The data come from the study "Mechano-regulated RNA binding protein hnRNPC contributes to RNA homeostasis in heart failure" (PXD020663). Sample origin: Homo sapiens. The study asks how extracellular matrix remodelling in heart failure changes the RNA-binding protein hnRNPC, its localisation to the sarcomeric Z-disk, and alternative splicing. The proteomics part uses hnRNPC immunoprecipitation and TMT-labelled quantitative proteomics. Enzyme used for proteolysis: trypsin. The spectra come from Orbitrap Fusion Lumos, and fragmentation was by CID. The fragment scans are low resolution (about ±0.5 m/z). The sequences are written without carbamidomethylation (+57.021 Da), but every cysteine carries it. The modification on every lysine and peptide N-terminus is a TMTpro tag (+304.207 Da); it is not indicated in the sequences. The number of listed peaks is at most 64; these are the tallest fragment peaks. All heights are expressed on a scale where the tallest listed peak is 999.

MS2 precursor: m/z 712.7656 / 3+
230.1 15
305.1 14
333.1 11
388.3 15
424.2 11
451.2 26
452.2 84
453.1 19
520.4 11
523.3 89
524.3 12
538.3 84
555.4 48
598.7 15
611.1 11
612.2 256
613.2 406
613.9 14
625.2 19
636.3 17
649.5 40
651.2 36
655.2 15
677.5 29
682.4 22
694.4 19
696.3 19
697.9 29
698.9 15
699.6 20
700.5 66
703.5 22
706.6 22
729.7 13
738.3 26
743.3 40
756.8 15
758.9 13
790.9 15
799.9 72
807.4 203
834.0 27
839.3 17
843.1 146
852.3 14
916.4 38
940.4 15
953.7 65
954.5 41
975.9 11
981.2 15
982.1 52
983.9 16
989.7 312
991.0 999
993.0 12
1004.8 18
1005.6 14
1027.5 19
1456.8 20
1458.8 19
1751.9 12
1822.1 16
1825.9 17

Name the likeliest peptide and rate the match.
1. FAPGKSTTSISK (very strong)

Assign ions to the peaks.
807.4  y10^2
843.1  y11^2
523.3  b2
538.3  y2
452.2  b1
799.9  b10^2
555.4  b5^2
743.3  b9^2
649.5  b7^2
651.2  y3
677.5  b4
834.0  y11-H2O^2
738.3  y4
451.2  y1
453.1  b1 M+1
524.3  b2 M+1

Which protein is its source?
LIM domain-binding protein 3 (LDB3, O75112), residues 500 to 511.

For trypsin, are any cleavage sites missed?
1 found, after K5.

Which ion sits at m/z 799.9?
m/z 799.9 represents b10^2, namely the first 10 residues (FAPGKSTTSI), charge 2+.

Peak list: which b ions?
b1, b2, b4, b5, b7, b9 and b10.